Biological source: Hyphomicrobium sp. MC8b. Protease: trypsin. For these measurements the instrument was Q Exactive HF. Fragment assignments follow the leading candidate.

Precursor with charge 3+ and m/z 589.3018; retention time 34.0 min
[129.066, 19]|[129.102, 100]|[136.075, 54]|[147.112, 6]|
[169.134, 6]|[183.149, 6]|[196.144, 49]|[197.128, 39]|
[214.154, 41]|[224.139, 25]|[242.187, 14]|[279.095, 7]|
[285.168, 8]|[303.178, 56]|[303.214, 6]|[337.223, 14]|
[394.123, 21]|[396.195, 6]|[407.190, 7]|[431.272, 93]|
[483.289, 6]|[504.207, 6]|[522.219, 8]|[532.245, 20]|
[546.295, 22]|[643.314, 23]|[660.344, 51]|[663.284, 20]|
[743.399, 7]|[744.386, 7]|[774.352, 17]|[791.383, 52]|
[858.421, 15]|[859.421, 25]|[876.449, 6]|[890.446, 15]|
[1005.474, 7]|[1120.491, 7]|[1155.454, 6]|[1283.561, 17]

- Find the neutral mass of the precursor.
  The value is 1764.884 Da, the product of (m/z − 1.00728) and 3.

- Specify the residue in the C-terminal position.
  Lysine [K].

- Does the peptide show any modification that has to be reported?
  No.

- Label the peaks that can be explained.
  147.112 is y1 +K, 303.214 is y2 +R, 431.272 is y3 +Q, 546.295 is y4 +D, 660.344 is y5 +N, 791.383 is y6 +M, 396.195 is y6++, 890.446 is y7 +V, 1005.474 is y8 +D, 1120.491 is y9 +D, 1283.561 is y10 +Y, 876.449 is b7, 129.102 is y1-H2O, 643.314 is y5-NH3, 774.352 is y6-NH3, 224.139 is b2-H2O, 337.223 is b3-H2O, 743.399 is b6-H2O, 744.386 is b6-NH3, 858.421 is b7-H2O, 859.421 is b7-NH3, 214.154 is a2, 242.187 is internal-LK, 279.095 is internal-YD, 285.168 is internal-QR, 394.123 is internal-YDD, 407.190 is internal-KYD, 522.219 is internal-KYDD, 136.075 is immonium Y

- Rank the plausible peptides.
  QILKYDDVMNDQRK
Confidence in the match: very high, 99%